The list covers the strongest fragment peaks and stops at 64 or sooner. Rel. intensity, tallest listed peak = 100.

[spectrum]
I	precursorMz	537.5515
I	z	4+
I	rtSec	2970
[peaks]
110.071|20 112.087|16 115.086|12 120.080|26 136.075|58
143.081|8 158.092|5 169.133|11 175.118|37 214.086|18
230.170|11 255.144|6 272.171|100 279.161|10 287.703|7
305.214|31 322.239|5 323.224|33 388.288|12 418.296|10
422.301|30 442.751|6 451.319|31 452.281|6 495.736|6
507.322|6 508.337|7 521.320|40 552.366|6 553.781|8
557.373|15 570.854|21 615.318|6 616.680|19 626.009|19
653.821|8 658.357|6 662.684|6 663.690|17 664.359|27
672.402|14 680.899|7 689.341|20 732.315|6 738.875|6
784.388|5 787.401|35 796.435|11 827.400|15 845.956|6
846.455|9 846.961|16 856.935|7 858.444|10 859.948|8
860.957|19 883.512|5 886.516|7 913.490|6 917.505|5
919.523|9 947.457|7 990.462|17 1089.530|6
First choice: [TMTpro]-LRPVAAEVYGTERQ[Deamidated]PR
Certainty: secure
Share of listed intensity explained: 54% | Bonds covered: 11 of 15 | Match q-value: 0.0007 | Species: Homo sapiens | Measured neutral mass: 2146.177 Da | Stretches of unproven order: A6-E7, Y9-G10, T11-E12, R13-Q14
Fragment assignments: 272.171 y2+, 136.075 immonium Y, 521.320 b7++, 175.118 y1+, 787.401 y6+, 305.214 intact tag, 570.854 b8++, 689.341 y12++, 626.009 b14+++, 990.462 y8-NH3+, 112.087 immonium R-NH3, 827.400 y7-NH3+, 557.373 b2-NH3+, 115.086 internal AA-CO, 418.296 b1+, 279.161 y4++, 553.781 y9++, 653.821 y11++, 143.081 internal AA, 680.899 b10++, 287.703 b2++, 856.935 y15-NH3++, 738.875 y13++, 495.736 y8-NH3++, 255.144 y2-NH3+, 1089.530 y9-NH3+, 658.357 b15+++, 158.092 y1-NH3+

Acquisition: The sample was prepared from Homo sapiens. Digestion enzyme: trypsin. The peptide ions were fragmented by HCD; the mass spectrometer was Orbitrap Exploris 480.